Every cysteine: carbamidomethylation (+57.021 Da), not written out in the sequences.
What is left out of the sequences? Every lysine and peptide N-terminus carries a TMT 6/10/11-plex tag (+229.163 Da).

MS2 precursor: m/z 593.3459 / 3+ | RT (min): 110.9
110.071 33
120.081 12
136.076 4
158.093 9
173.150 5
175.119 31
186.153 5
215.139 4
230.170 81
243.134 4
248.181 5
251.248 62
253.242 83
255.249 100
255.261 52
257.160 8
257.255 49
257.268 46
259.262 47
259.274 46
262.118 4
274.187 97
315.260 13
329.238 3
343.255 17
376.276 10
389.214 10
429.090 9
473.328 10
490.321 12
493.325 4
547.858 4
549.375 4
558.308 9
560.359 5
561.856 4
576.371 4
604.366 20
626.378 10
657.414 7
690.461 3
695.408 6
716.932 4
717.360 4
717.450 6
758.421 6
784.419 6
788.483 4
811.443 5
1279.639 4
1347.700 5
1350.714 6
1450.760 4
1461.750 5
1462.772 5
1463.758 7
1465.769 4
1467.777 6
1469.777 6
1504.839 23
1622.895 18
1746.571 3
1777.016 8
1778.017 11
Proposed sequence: LFNLAKEDDVR [0.99]
Calculated monoisotopic mass: 1777.0140 Da
Precursor error: +1.1 ppm
Source protein: 40S ribosomal protein S6 (A0A3Q2FT16)
Measured neutral mass: 1777.016 Da
Peak assignments:
274.187 y2
230.170 whole tag
175.119 y1
1504.839 b9
604.366 b3
343.255 b1
315.260 a1
490.321 b2
120.081 immonium F
1778.017 precursor
389.214 y3
158.093 y1-NH3
257.160 y2-NH3
717.450 b4
695.408 b8++
788.483 b5
576.371 a3
717.360 int KEDD

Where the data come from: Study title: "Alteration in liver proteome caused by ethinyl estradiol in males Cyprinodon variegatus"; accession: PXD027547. The specimen is from Cyprinodon variegatus. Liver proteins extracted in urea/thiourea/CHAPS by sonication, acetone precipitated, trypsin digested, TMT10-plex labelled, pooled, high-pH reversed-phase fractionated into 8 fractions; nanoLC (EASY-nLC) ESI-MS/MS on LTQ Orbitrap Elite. Sample details: run type: fraction series; material: liver; sex: male; TMT mix: 5 ethinyl estradiol 100 ng/L pools and 5 solvent control (DMSO) pools; time: 7 days exposure. The protease used was trypsin. Acquired on LTQ Orbitrap Elite.